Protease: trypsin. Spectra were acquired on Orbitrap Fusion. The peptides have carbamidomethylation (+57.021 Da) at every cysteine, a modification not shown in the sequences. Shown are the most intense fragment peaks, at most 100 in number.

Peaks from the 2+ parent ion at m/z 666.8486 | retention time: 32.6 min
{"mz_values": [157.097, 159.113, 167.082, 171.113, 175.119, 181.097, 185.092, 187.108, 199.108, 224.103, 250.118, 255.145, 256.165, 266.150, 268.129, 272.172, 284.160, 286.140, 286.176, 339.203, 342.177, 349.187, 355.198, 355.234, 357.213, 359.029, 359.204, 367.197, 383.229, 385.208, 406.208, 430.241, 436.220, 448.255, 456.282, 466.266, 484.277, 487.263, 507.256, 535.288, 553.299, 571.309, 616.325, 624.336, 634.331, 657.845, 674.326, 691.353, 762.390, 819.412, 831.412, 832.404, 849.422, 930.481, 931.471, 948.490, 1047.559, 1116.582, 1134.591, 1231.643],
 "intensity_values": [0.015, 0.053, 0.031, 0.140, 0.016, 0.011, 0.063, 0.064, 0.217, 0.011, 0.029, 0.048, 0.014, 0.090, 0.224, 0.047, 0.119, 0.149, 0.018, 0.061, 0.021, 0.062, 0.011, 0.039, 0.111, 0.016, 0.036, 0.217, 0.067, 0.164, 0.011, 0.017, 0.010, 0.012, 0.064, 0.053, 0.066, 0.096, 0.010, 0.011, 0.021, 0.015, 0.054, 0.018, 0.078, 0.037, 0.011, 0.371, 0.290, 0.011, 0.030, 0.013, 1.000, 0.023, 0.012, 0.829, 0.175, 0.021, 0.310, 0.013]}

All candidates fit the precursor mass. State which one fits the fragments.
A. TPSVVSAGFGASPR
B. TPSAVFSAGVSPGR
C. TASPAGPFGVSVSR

Answer: A
b and y ions with a match: 19 for A, 7 for B and 4 for C.

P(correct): 0.99
Ions assigned:
157.10,int(PS-28)
159.11,int(SV-28)
167.08,int(PS-18)
171.11,a2
175.12,y1
181.10,b2-18
185.09,int(PS)
187.11,int(SV)
199.11,b2
255.15,y2-17
266.15,int(PSV-18)
268.13,b3-18
272.17,y2
284.16,int(PSV)
286.14,b3
286.18,int(SVV)
342.18,y3-17
357.21,a4
359.20,y3
367.20,b4-18
383.23,int(PSVV)
385.21,b4
430.24,y4
456.28,a5
466.27,b5-18
484.28,b5
487.26,y5
553.30,b6-18
571.31,b6
616.33,y13^2
624.34,b7-18
634.33,y6
657.85,prec-18^2
674.33,y7-17
691.35,y7
762.39,y8
831.41,y9-18
849.42,y9
930.48,y10-18
931.47,y10-17
948.49,y10
1047.56,y11
1116.58,y12-18
1134.59,y12
1231.64,y13